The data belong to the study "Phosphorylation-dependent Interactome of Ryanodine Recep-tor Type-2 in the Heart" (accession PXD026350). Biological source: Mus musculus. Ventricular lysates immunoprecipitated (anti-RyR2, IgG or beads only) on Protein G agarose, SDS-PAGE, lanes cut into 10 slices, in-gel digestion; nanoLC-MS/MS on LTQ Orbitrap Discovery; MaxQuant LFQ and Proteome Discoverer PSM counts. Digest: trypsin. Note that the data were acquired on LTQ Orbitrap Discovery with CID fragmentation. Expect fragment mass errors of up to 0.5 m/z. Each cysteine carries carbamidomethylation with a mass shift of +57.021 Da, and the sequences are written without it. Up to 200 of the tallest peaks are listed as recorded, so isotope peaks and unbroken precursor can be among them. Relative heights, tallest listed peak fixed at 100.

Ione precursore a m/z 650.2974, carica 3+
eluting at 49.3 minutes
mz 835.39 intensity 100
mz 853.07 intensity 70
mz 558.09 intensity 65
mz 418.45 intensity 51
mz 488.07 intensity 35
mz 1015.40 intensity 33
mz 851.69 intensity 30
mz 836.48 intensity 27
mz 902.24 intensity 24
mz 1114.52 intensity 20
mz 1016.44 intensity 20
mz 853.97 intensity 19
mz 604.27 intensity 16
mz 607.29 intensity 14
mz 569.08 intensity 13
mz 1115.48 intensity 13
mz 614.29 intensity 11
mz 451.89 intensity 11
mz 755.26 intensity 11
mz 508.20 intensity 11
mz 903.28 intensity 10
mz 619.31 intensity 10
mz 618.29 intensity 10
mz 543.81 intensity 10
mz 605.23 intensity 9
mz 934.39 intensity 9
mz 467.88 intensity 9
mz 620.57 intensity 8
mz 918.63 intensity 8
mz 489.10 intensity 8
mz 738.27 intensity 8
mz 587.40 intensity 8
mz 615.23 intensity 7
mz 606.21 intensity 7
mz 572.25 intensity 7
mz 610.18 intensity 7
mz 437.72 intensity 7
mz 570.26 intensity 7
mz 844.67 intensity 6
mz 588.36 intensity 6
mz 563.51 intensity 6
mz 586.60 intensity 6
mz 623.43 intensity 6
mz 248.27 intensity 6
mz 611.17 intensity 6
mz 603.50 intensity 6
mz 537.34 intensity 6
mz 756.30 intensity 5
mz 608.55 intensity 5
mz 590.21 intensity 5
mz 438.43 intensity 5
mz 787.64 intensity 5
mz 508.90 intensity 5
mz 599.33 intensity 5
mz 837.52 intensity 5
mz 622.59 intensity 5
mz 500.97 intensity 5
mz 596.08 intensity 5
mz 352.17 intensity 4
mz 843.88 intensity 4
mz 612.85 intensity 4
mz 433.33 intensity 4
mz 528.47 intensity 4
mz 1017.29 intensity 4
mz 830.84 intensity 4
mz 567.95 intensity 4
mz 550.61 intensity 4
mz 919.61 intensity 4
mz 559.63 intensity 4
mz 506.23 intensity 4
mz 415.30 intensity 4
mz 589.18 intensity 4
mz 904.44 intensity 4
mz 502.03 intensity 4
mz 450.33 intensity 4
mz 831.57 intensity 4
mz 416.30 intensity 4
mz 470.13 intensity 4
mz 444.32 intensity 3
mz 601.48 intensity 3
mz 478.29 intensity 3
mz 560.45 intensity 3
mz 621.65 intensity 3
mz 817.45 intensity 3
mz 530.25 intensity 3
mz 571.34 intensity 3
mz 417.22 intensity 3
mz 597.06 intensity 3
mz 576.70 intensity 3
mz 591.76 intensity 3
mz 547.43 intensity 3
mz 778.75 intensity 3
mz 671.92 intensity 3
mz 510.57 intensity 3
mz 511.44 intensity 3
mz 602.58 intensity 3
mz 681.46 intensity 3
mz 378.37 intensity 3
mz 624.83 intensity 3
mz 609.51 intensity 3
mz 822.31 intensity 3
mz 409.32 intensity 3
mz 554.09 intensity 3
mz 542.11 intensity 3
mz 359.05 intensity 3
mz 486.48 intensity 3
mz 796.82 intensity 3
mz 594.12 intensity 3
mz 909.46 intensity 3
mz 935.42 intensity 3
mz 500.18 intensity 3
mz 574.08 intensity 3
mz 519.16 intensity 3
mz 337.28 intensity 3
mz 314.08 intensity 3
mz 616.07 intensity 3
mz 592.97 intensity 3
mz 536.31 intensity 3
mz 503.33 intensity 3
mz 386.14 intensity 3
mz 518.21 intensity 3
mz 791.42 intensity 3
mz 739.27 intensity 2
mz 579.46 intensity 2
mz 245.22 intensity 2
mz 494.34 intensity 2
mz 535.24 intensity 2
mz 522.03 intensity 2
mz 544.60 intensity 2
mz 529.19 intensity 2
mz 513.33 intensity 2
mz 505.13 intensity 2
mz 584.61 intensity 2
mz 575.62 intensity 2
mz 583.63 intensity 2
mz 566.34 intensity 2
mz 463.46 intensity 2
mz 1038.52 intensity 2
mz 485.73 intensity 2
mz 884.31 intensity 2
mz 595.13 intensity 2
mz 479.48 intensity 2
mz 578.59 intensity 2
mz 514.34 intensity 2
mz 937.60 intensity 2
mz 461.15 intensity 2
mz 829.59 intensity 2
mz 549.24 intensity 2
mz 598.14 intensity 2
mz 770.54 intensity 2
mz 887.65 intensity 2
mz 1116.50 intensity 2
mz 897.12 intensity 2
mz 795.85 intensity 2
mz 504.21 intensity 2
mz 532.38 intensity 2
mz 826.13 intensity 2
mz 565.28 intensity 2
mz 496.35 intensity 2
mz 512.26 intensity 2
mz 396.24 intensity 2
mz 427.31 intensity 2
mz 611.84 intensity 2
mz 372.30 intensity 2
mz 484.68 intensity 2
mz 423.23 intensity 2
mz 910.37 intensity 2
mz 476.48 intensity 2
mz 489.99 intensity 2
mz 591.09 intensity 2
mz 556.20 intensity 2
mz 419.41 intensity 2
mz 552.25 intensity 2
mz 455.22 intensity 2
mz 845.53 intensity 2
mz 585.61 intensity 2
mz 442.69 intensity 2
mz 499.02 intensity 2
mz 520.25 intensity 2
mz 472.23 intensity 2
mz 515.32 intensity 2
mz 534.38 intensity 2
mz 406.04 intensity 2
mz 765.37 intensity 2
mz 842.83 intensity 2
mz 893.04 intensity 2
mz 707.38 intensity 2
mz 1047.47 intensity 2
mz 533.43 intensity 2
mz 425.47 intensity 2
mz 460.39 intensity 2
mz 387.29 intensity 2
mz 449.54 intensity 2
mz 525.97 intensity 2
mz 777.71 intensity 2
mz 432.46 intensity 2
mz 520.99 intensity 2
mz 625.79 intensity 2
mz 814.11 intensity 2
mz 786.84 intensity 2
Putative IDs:
* LMMNNEFIVPMTEETK + a sodium ion in place of a proton (+21.982 Da) (site open) 0.90
Protein match: Ryanodine receptor 2 (Ryr2, E9Q401)
Protein positions: 1720-1735
Taxon: Mus musculus
Observed mass: 1947.870 Da
What each peak is: 245.22 [b2] | 418.45 [y7++] | 451.89 [b7++] | 467.88 [y8++] | 506.23 [y4] | 508.20 [b8++] | 558.09 [b9++] | 604.27 [b5] | 607.29 [y5] | 755.26 [b6] | 756.30 [b6 M+1] | 835.39 [y7] | 836.48 [y7 M+1] | 851.69 [b14++] | 853.07 [y14++] | 902.24 [b7 or b15++] | 918.63 [y15++] | 934.39 [y8] | 935.42 [y8 M+1] | 1015.40 [b8] | 1016.44 [b8 M+1] | 1114.52 [b9] | 1115.48 [b9 M+1]